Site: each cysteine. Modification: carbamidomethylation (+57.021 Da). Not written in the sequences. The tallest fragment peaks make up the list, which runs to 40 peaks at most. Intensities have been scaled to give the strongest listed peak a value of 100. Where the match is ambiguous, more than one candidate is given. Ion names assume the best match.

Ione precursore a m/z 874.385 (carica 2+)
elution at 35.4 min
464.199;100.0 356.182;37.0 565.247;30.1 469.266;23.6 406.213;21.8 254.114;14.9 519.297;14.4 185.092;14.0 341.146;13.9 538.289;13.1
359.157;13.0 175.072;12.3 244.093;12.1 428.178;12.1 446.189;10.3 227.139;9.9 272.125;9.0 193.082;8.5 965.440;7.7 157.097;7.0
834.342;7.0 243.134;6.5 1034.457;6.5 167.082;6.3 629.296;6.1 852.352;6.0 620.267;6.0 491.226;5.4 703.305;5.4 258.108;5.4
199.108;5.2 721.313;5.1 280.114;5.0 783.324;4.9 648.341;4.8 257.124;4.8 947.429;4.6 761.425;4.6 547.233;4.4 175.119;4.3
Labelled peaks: 157.097 is internal PS-CO | 167.082 is internal PS-H2O | 175.072 is y2-H2O | 185.092 is internal PS | 193.082 is y2 | 199.108 is internal TP | 254.114 is internal PSS-H2O | 257.124 is internal QQ | 258.108 is internal QE | 272.125 is internal PSS | 280.114 is y3 | 341.146 is internal QET-H2O | 359.157 is internal QET | 446.189 is y5-H2O | 464.199 is y5 | 491.226 is b4 | 547.233 is y6-H2O | 565.247 is y6 | 620.267 is b5 | 703.305 is b6-H2O | 721.313 is b6 | 783.324 is y8 | 834.342 is b7-H2O | 852.352 is b7 | 947.429 is b8-H2O | 965.440 is b8 | 1034.457 is b9-H2O
First choice: FSQQETMLSMTPSSSS
Reliability: 99%
Molecular formula: C71H114N18O29S2
Calculated mass: 1746.7441 Da
Explained intensity: 65%
Bonds covered: 9 of 15
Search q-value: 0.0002
Residues whose order the peaks leave open: F1-Q4, S9-M10, P12-S13

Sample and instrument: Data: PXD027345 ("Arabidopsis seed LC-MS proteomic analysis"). Species sampled: Arabidopsis thaliana. Freeze-dried seeds extracted in Tris/sucrose/KCl/MgCl2 buffer with cycloheximide and chloramphenicol; chloroform/methanol precipitation; tryptic digest; Oasis HLB SPE cleanup; nanoAcquity 2-D UPLC coupled to Q Exactive HF. Sample conditions: strain: Columbia-0; material: germinating seeds; genotype: wild type; extract: total protein, chloroform/methanol precipitation, tryptic digest. The sample was digested using trypsin. Fragmentation was carried out by HCD, with Q Exactive HF as the instrument.